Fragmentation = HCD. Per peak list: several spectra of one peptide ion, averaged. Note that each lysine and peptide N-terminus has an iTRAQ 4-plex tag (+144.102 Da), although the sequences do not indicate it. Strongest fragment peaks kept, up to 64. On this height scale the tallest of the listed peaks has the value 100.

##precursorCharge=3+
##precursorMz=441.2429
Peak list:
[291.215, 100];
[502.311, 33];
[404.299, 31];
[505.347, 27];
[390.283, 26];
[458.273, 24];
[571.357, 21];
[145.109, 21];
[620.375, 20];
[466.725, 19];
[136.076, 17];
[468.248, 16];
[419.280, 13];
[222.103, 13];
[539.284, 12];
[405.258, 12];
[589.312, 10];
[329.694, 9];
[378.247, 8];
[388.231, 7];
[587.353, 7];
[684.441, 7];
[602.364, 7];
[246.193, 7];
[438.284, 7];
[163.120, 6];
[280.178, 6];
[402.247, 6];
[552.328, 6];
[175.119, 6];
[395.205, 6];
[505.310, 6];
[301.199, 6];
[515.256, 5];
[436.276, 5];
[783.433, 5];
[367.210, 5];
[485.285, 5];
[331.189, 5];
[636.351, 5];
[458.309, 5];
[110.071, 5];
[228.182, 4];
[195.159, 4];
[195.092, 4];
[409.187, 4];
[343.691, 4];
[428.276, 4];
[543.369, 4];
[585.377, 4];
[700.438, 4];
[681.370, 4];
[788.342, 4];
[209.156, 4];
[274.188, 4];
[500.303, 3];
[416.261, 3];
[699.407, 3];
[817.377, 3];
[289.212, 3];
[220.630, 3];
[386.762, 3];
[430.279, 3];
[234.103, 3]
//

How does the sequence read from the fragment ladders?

Precursor (3+) at m/z 441.2429: neutral mass 1320.707 Da.

The y ions, taken from the C-terminus, build up from water plus a proton (19.018):
y1 291.215: +272.197 = K(+144.10)
y2 404.299: +113.084 = L/I
y3 505.347: +101.048 = T
y4 620.375: +115.028 = D
y5 783.433: +163.058 = Y
MH+ exceeds the last y ion by 538.28, corresponding to a gap that this step does not resolve

b series | from N-terminus | start H+ (1.007):
b1 331.189: +330.182 = W with the terminal +144.10
b2 468.248: +137.059 = H
b3 539.284: +71.036 = A
b5 817.377: +278.093 = a gap that could be D + Y, or F + M, or M + M(+15.99)
From the final b ion to the whole peptide (MH+ minus water): 486.33 = a gap that this step does not resolve

It matches WHAYDTIK, which is 1320.707 Da by calculation. The steps do not tell L from I, so the letters chosen there are not shown by the ladders.

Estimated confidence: 99%
Peak assignments: {"H immonium": 110.07, "Y immonium": 136.08, "whole tag": 145.11, "y1-NH3": 274.19, "y1": 291.22, "b1": 331.19, "y2": 404.30, "b5(2+)": 409.19, "b2": 468.25, "y3": 505.35, "b3": 539.28, "y4-H2O": 602.36, "y4": 620.38, "y5": 783.43, "b5": 817.38}